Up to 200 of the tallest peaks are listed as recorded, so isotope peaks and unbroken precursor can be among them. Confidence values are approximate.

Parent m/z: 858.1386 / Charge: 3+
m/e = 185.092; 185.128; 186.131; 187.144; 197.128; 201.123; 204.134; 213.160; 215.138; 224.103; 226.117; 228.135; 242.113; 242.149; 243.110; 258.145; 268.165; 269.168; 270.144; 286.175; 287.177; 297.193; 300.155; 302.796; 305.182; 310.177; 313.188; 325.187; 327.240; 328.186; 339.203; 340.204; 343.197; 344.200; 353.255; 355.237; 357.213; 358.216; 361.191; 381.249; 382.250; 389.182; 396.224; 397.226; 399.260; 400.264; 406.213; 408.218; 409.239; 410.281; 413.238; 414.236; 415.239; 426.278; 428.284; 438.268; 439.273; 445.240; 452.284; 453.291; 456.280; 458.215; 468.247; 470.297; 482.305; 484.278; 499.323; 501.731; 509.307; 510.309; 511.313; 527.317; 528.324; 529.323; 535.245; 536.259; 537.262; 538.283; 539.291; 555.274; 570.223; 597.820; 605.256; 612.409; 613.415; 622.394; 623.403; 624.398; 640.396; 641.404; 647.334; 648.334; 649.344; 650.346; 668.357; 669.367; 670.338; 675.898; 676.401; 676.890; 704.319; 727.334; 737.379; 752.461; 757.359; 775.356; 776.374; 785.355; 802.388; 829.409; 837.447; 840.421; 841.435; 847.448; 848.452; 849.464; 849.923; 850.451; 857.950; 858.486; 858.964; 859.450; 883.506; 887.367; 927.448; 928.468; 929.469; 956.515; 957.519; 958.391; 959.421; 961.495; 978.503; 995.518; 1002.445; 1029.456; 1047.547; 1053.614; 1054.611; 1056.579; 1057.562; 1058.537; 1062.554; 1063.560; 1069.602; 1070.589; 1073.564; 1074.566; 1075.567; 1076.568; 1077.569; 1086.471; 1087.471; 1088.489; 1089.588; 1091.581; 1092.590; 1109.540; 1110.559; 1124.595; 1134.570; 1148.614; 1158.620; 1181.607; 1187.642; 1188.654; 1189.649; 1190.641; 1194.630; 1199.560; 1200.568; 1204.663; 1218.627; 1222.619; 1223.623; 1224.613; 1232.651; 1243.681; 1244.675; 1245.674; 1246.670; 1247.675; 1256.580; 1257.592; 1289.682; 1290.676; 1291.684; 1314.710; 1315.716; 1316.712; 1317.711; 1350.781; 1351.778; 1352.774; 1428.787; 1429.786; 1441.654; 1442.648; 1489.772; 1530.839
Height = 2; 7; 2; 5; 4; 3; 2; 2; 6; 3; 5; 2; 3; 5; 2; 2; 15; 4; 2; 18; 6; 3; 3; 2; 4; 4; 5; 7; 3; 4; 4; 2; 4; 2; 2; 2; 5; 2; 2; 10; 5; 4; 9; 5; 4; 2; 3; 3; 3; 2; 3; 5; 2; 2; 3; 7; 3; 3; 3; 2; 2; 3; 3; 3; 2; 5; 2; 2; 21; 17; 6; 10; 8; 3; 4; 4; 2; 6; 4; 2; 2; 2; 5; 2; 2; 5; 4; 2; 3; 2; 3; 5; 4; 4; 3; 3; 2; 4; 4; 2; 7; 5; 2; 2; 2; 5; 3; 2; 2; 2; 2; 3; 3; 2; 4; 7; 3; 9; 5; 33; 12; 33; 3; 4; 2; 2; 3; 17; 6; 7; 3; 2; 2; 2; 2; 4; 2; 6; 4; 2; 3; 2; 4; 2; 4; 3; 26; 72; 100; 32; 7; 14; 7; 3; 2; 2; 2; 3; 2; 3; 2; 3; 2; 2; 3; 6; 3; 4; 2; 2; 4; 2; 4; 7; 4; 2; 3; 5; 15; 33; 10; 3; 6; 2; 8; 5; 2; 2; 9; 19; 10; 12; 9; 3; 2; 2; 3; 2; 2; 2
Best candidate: AGPVLSVSHGM[+15.9949]GIPSIGIMLHELIK, probability 90%
Elemental formula: C115H194N30O32S2; Mass error: +0.9 ppm; Intensity explained: 10%; Backbone bonds with an ion: 10 of 24; Protein's organism: Mus musculus; Measured neutral mass: 2571.394 Da
Fragment annotation: 187.144 [y3++], 752.461 [y6], 883.506 [y7], 1053.614 [y9], 527.317 [y9++], 1350.781 [y12], 675.898 [y12++], 1124.595 [y21++], 226.117 [b3], 325.187 [b4], 438.268 [b5], 848.452 [b9], 1109.540 [b12], 555.274 [b12++], 1222.619 [b13], 1158.620 [b13-CH4SO], 1091.581 [b22-H2O++], 1204.663 [b24-H2O++], 297.193 [a4], 1194.630 [a13], 439.273 [b5 isotope], 676.401 [y12++ isotope], 1054.611 [y9 isotope], 1223.623 [b13 isotope], 1351.778 [y12 isotope], 1352.774 [y12 2nd isotope]
Probably co-isolated: AITIAGIPQSIIEC[+57.0215]VK/2 at m/z 856.99, with 185.128 [b2], 286.175 [b3], 399.260 [b4], 406.213 [y3], 470.297 [b5], 648.334 [y5], 1073.564 [y9], 1314.710 [y12]

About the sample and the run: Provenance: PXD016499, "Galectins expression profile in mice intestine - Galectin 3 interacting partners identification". Derived from Mus musculus. Protein cleavage by trypsin. Acquired with HCD fragmentation.